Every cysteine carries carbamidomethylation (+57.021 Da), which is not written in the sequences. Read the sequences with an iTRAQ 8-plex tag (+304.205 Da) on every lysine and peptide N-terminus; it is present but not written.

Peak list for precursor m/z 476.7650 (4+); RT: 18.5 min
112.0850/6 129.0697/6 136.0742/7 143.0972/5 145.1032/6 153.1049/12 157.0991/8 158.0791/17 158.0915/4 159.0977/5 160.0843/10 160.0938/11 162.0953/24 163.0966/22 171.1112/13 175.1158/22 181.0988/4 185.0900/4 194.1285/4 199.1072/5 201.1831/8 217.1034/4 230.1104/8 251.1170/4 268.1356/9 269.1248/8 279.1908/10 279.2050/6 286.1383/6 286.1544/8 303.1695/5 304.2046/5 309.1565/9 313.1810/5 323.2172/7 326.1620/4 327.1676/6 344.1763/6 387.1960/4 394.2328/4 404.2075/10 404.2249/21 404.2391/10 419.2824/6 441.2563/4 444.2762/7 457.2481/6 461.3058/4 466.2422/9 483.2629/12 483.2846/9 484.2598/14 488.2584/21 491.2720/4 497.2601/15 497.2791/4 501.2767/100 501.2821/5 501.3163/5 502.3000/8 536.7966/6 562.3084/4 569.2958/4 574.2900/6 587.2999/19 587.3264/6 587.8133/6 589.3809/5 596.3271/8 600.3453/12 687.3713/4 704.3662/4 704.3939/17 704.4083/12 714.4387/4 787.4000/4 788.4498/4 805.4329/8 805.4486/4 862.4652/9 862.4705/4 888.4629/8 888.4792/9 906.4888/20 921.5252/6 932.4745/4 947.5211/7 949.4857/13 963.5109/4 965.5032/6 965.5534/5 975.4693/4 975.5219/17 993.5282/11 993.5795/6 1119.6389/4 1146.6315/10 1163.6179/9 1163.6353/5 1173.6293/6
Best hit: RQDTTSPTLVPTQR
Certainty: very high
Formula: C73[13C]7H138N25[15N]O27 | Mass error: -6.3 ppm | Intensity explained: 42% | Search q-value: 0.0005 | Species: Felis catus | Measured neutral mass: 1903.031 Da | Stretches of unproven order: P7-T8, T12-Q13
Fragment matches: imm R-NH3 at 112.0850, y1-NH3 at 158.0915, y1 at 175.1158, int. TSP at 286.1383, y2-NH3 at 286.1544, int. PTQ-H2O at 309.1565, int. PTQ at 327.1676, y3-NH3 at 387.1960, y3 at 404.2249, b1 at 461.3058, y4-H2O at 483.2629, y4-NH3 at 484.2598, b6-H2O++ at 488.2584, y9-NH3++ at 491.2720, b6++ at 497.2601, y4 at 501.2767, b7-H2O++ at 536.7966, b8-NH3++ at 587.8133, b2 at 589.3809, b8++ at 596.3271, y5 at 600.3453, b3-NH3 at 687.3713, b3 at 704.3939, b4 at 805.4486, b5-H2O at 888.4792, b5 at 906.4888, b6-H2O at 975.5219, b6 at 993.5282, b8-H2O at 1173.6293

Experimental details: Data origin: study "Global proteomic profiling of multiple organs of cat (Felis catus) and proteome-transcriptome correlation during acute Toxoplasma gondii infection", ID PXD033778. organism=Felis catus. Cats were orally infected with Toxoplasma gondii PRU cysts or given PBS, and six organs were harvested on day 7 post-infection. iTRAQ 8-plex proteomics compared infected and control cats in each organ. enzyme=trypsin. The experiment used TripleTOF 5600 as its mass spectrometer.